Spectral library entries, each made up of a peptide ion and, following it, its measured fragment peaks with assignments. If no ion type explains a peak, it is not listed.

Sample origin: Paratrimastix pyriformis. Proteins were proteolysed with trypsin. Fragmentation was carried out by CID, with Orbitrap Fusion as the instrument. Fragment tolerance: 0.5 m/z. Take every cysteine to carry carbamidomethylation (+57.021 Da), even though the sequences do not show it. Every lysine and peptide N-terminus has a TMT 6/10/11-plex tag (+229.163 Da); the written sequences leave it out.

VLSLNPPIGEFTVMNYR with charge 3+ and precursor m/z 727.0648
338.2 ; intensité 0.087 [y2]
427.0 ; intensité 0.078 [b6 2+]
529.1 ; intensité 0.147 [b3]
532.3 ; intensité 0.152 [b8 2+]
560.7 ; intensité 0.110 [b9 2+]
583.1 ; intensité 0.325 [y4]
682.4 ; intensité 0.135 [y5]
712.3 ; intensité 1.000 [y12 2+]
756.5 ; intensité 0.797 [b5]
783.3 ; intensité 0.093 [y6]
Assignment confidence: almost certain